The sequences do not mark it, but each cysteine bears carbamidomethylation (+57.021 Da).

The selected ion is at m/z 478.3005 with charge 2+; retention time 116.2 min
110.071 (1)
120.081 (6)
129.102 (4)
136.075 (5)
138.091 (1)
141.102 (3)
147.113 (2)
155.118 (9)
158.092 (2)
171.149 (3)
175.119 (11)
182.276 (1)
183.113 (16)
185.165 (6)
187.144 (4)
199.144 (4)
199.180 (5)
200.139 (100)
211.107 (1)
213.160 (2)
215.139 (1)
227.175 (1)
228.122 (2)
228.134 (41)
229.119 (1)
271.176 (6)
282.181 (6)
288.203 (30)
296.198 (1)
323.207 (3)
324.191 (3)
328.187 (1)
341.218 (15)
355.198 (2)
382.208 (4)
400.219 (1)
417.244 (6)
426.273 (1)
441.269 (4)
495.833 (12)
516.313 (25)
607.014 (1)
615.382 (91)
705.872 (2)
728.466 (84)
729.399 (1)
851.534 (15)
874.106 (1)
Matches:
* NLIVVELR | 99%
Chemical formula: C43H78N12O12 | Observed mass: 954.586 Da | Order not fixed by the main ion series: N1-L2
Peak labels: 175.119 y1; 288.203 y2; 417.244 y3; 516.313 y4; 615.382 y5; 728.466 y6; 228.134 b2; 341.218 b3; 158.092 y1-NH3; 271.176 y2-NH3; 400.219 y3-NH3; 211.107 b2-NH3; 323.207 b3-H2O; 324.191 b3-NH3; 200.139 a2; 171.149 internal VV-CO; 185.165 internal IV-CO; 199.144 internal VV; 199.180 internal LI-CO; 213.160 internal IV; 227.175 internal LI; 229.119 internal VE; 328.187 internal VVE; 441.269 internal IVVE

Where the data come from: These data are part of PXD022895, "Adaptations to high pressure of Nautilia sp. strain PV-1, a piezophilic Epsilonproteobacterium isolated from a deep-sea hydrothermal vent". The analysed material came from Nautilia sp. PV-1. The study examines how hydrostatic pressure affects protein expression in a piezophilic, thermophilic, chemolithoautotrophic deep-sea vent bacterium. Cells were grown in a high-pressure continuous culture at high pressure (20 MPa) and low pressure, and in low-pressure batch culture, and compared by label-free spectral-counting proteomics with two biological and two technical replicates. The sample: strain: PV-1; material: cells; genome: NZ_CP026530. Enzyme used for proteolysis: trypsin. The mass spectrometer was Q Exactive HF.